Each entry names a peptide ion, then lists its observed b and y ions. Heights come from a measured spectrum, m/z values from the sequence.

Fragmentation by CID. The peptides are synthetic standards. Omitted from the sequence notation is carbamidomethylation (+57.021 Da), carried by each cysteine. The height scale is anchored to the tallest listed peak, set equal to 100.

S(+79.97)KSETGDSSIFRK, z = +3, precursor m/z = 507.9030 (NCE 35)
282.187, Intensität 3 [y4²⁺]
303.214, Intensität 1 [y2]
325.703, Intensität 4 [y5²⁺]
369.219, Intensität 46 [y6²⁺]
426.732, Intensität 2 [y7²⁺]
436.655, Intensität 1 [b8²⁺]
450.282, Intensität 15 [y3]
455.243, Intensität 4 [y8²⁺]
480.171, Intensität 4 [b9²⁺]
563.366, Intensität 7 [y4]
570.288, Intensität 22 [y10²⁺]
613.804, Intensität 100 [y11²⁺]
650.398, Intensität 4 [y5]
670.244, Intensität 1 [b6]
688.298, Intensität 7 [b12²⁺]
737.430, Intensität 4 [y6]
785.271, Intensität 3 [b7]

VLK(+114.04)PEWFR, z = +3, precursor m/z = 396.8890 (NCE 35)
175.119, Intensität 2 [y1]
213.160, Intensität 28 [b2]
228.152, Intensität 21 [b3²⁺]
254.637, Intensität 13 [y3²⁺]
276.679, Intensität 6 [b4²⁺]
319.158, Intensität 2 [y4²⁺]
322.187, Intensität 23 [y2]
341.200, Intensität 28 [b5²⁺]
367.685, Intensität 68 [y5²⁺]
434.240, Intensität 8 [b6²⁺]
455.298, Intensität 39 [b3]
488.754, Intensität 100 [y6²⁺]
508.267, Intensität 41 [y3]
545.296, Intensität 31 [y7²⁺]
637.309, Intensität 4 [y4]
681.393, Intensität 6 [b5]
734.362, Intensität 9 [y5]

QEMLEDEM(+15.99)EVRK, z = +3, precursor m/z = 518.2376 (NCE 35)
201.645, Intensität 4 [y3²⁺]
258.108, Intensität 4 [b2]
303.214, Intensität 3 [y2]
339.684, Intensität 7 [y5²⁺]
389.149, Intensität 2 [b3]
402.282, Intensität 4 [y3]
404.205, Intensität 33 [y6²⁺]
461.719, Intensität 62 [y7²⁺]
502.233, Intensität 6 [b4]
526.240, Intensität 61 [y8²⁺]
531.325, Intensität 3 [y4]
582.782, Intensität 100 [y9²⁺]
631.276, Intensität 1 [b5]
648.302, Intensität 53 [y10²⁺]
678.360, Intensität 5 [y5]
712.823, Intensität 6 [y11²⁺]
746.303, Intensität 5 [b6]

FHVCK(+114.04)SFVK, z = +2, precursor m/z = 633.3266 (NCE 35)
246.181, Intensität 3 [y2]
285.135, Intensität 75 [b2]
361.713, Intensität 1 [y5²⁺]
384.203, Intensität 36 [b3]
393.250, Intensität 5 [y3]
480.282, Intensität 11 [y4]
510.740, Intensität 4 [b7²⁺]
544.234, Intensität 10 [b4]
560.274, Intensität 41 [b8²⁺]
722.420, Intensität 10 [y5]
786.372, Intensität 8 [b5]
873.404, Intensität 4 [b6]
882.450, Intensität 61 [y6]
981.519, Intensität 100 [y7]
1020.472, Intensität 8 [b7]
1118.578, Intensität 5 [y8]
1119.540, Intensität 24 [b8]